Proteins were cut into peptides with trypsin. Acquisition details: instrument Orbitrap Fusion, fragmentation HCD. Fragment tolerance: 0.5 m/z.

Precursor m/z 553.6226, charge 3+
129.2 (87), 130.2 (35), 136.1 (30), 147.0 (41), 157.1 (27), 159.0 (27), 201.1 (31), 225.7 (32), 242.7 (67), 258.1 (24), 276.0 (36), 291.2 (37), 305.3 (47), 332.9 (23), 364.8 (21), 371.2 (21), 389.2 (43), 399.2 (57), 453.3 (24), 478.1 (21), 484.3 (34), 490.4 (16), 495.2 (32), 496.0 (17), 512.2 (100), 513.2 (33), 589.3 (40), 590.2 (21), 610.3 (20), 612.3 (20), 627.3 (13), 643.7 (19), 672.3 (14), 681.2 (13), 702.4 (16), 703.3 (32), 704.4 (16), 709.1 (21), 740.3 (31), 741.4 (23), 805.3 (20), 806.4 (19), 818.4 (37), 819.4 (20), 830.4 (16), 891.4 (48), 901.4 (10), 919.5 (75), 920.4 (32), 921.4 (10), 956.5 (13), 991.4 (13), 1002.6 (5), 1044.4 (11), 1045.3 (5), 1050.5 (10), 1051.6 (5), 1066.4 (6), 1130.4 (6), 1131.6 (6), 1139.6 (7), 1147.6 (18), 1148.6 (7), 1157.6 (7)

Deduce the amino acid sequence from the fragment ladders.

The precursor's neutral mass is 1657.846 Da, given m/z 553.6226 and charge 3+.

Stepping through the y ions from the C-terminus, beginning from water plus a proton (19.018):
y1 147.0: +128.0 = K/Q
y2 276.0: +129.0 = E
y3 389.2: +113.2 = L/I
y5 589.3: +200.1 = perhaps A + E, or C + P, or L/I + S, or T + V (order unknown)
y6 703.3: +114.0 = N
y7 818.4: +115.1 = D
y8 919.5: +101.1 = T
y9 1050.5: +131.0 = M
y10 1147.6: +97.1 = P
Remaining mass between the last y ion and MH+: 511.3 = unidentified residues

The b ions, taken from the N-terminus, build up from a proton (1.007):
b 399.2: +398.2 = unidentified residues
b 512.2: +113.0 = L/I
b 740.3: +228.1 = perhaps D + L/I, or E + V, or M + P, or N + N (order unknown)
b 956.5: +216.2 = perhaps C + L/I, or D + T, or E + S (order unknown)
b 1157.6: +201.1 = perhaps N + S (order unknown)

From b 1157.6, y 589.3 and the neutral mass: 87.0 = S
From b 1157.6, y 389.2 and the neutral mass: 113.1 = L/I

Reading, N- to C-terminus: [398.2]LPMTDNSLLE(K/Q) (unresolved stretches are given as masses). Any L could be I.

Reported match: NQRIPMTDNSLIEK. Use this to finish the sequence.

Gap 398.2 -> NQR (398.203)
The peptide's calculated mass is 1657.846 Da.

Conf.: almost certain, 99%
Assignments: 147.0 [y1]; 258.1 [y2-18]; 276.0 [y2]; 305.3 [b5(2+)]; 389.2 [y3]; 399.2 [b3]; 484.3 [y4-18 or a4]; 495.2 [b4-17]; 512.2 [b4]; 513.2 [b4+i]; 589.3 [y5]; 627.3 [b11-17(2+) or b11-18(2+)]; 703.3 [y6]; 704.4 [y6+i]; 709.1 [y12(2+)]; 740.3 [b6]; 818.4 [y7]; 819.4 [y7+i]; 901.4 [y8-18]; 919.5 [y8]; 920.4 [y8+i]; 956.5 [b8]; 1050.5 [y9]; 1051.6 [y9+i]; 1130.4 [y10-17]; 1139.6 [b10-18]; 1147.6 [y10]; 1148.6 [y10+i]; 1157.6 [b10]